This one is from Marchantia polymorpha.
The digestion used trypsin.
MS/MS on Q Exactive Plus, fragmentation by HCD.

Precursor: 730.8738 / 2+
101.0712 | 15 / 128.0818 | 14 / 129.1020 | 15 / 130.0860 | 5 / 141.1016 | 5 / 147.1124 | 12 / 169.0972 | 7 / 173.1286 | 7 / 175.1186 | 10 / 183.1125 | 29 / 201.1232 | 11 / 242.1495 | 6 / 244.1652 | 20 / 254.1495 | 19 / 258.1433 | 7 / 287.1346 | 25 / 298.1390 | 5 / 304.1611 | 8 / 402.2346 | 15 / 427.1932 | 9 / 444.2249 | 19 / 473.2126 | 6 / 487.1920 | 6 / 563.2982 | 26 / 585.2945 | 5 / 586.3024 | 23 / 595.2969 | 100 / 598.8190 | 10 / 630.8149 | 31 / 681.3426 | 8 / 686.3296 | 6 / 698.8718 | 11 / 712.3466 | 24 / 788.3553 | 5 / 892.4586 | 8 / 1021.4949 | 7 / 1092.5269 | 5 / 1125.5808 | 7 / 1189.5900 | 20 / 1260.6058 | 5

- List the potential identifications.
  VTAPAETM[Oxidation]NKPSAK (0.99)

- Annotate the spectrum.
  129.1020 y(1)-H2O; 130.0860 y(1)-NH3; 141.1016 int(AP-CO); 147.1124 y(1); 169.0972 int(AP); 173.1286 a(2); 183.1125 b(2)-H2O; 201.1232 b(2); 244.1652 a(3); 254.1495 b(3)-H2O; 298.1390 int(PAE); 402.2346 y(4); 563.2982 y(11)-CH4SO++; 595.2969 y(11)++; 598.8190 y(12)-CH4SO++; 630.8149 y(12)++; 681.3426 y(13)++; 698.8718 prec-CH4SO++; 892.4586 y(8); 1021.4949 y(9); 1092.5269 y(10); 1125.5808 y(11)-CH4SO; 1189.5900 y(11)